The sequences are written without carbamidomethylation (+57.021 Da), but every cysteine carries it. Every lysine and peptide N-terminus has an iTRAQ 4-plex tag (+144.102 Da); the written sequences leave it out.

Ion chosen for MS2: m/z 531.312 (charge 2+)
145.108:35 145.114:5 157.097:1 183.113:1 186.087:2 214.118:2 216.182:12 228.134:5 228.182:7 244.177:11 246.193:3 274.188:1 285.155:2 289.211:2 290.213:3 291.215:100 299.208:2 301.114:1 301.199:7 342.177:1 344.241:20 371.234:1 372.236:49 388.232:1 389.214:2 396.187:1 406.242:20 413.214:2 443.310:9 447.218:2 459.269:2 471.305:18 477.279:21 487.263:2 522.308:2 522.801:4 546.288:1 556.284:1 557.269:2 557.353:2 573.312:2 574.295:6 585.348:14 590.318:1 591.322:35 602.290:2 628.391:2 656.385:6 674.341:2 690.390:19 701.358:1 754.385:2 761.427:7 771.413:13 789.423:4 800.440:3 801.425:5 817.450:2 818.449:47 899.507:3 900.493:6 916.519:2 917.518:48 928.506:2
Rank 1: VGAVNADK (99%)
Modifications: only the fixed ones
Theoretical neutral mass: 1060.6120 Da
Intensity explained: 82%
Backbone bonds with an ion: 7 of 7
Protein: Protein disulfide-isomerase A6 (Pdia6, Q922R8)
Taxon: Mus musculus
Precursor neutral mass: 1060.609 Da
Stretches of unproven order: none
Peak annotations:
whole tag: 145.11
int. NA: 186.09
int. VN: 214.12
a1: 216.18
int. GAV: 228.13
b1: 244.18
y1-17: 274.19
int. AVN: 285.16
y1: 291.22
int. NAD: 301.11
b2: 301.20
int. GAVN: 342.18
a3: 344.24
b3: 372.24
y2-18: 388.23
y2-17: 389.21
y2: 406.24
a4: 443.31
y3-18: 459.27
b4: 471.31
y3: 477.28
parent-18^2+: 522.31
parent-17^2+: 522.80
a5: 557.35
y4-18: 573.31
y4-17: 574.30
b5: 585.35
y4: 591.32
a6: 628.39
b6: 656.39
y5: 690.39
b7-17: 754.39
y6: 761.43
b7: 771.41
y7-18: 800.44
y7-17: 801.43
y7: 818.45

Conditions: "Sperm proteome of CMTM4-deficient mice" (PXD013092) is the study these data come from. The specimen is from Mus musculus. Conditions of this sample: material: sperm; itraq mix: Cmtm4 knockout and wild type. Protease used: trypsin. The spectra were recorded on Q Exactive.